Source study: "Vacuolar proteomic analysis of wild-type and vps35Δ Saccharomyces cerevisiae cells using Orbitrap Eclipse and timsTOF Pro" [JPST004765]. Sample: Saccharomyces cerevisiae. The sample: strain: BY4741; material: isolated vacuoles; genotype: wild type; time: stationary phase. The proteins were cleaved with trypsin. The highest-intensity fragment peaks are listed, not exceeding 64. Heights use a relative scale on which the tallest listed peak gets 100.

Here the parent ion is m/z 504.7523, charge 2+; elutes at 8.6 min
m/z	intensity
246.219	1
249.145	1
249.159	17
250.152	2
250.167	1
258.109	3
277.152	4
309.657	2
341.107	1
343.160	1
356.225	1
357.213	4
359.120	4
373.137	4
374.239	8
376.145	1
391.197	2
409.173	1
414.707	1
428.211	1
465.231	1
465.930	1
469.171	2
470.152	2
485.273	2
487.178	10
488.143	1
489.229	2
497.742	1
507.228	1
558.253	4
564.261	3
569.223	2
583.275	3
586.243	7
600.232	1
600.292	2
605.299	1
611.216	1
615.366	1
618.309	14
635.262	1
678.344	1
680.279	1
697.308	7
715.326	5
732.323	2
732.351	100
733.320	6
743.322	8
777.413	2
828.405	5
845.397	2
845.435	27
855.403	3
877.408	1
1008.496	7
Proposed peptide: YLNDEQVK (prob. 95%)
Precursor error: -2.3 ppm | Cleavages seen: 4 of 7 | From protein: Adenylosuccinate lyase (ADE13, Q05911) | Protein's organism: Saccharomyces cerevisiae | Precursor neutral mass: 1007.490 Da
Peak identities: 374.239 y3 +QVK | 618.309 y5 +DE | 309.657 y5++ | 732.351 y6 +N | 845.435 y7 +L | 277.152 b2 +YL | 391.197 b3 +N | 635.262 b5 +DE | 357.213 y3-NH3 | 485.273 y4-H2O | 600.292 y5-H2O | 715.326 y6-NH3 | 828.405 y7-NH3 | 414.707 y7-NH3++ | 249.159 a2 | 1008.496 p | 258.109 internal EQ | 341.107 internal NDE-H2O | 343.160 internal LND | 359.120 internal NDE | 373.137 internal DEQ | 487.178 internal NDEQ